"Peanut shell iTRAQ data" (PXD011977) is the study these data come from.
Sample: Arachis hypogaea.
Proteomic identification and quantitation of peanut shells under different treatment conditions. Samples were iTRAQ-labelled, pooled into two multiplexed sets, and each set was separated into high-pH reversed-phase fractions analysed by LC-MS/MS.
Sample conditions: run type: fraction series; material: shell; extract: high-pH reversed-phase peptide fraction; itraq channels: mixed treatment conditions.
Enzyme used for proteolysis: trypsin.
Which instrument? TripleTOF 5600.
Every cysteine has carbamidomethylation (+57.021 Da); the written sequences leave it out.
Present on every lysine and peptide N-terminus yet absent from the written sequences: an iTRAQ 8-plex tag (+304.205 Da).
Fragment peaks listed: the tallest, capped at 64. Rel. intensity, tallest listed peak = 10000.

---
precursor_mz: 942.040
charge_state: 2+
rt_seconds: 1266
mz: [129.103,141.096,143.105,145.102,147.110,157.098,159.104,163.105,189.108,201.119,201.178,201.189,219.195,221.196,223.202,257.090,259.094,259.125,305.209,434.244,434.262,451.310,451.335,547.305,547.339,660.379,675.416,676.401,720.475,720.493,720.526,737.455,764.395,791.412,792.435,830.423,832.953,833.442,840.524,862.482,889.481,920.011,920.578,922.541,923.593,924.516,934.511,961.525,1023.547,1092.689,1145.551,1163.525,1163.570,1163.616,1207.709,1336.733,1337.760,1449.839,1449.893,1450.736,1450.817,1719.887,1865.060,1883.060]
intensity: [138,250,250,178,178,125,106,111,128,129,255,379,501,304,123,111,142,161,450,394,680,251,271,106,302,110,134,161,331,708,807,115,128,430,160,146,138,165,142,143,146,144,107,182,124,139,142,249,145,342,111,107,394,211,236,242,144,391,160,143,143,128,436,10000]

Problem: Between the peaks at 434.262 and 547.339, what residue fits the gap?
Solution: Delta = 113.077; match: leucine or isoleucine (L/I) (residue mass 113.084).

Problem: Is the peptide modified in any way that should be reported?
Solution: No, none.

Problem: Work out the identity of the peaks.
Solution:
ion	m/z
y1	451.310
y3	720.493
y7	1092.689
y8	1207.709
y9	1336.733
y10	1449.839
b1	434.262
b2	547.339
b4	791.412
b6	961.525
b8	1163.570
b8-H2O	1145.551

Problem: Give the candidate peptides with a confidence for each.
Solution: EIEDAVSDLRK (prob. 99%)

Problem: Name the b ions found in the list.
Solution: b1, b2, b4, b6 and b8.

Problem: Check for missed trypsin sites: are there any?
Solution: Number missed: 1, directly after R10.